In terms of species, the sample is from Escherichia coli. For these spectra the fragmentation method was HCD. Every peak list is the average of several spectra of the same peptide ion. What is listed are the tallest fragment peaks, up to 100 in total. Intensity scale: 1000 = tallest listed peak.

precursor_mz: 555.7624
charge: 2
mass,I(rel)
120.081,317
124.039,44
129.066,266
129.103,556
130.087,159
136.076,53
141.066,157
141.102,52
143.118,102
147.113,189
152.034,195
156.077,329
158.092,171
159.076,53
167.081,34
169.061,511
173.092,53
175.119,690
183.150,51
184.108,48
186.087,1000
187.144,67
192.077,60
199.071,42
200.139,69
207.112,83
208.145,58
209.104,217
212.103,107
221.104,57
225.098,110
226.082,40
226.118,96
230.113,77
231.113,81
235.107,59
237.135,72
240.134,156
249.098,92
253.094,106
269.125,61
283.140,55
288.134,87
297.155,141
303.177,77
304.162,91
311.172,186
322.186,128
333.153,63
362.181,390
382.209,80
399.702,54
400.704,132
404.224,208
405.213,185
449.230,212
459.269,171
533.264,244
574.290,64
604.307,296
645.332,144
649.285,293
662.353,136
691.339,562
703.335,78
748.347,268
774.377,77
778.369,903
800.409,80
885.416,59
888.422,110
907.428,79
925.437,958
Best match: GQFSSAETQR (99%)
Cleavages seen: 8 of 9 | Protein: 3-dehydroquinate synthase (aroB, P07639) | Residues whose order the peaks leave open: G1-Q2
Peak assignments: {"imm. F": 120.08, "int SA-H2O": 141.07, "a2": 158.09, "int SA": 159.08, "b2-NH3": 169.06, "y1": 175.12, "b2": 186.09, "int FS-CO": 207.11, "int TQ-H2O": 212.10, "int TQ": 230.11, "int FS": 235.11, "y2": 303.18, "b3": 333.15, "y3": 404.22, "y4": 533.26, "y5": 604.31, "y6": 691.34, "y7": 778.37, "y8-H2O": 907.43, "y8": 925.44}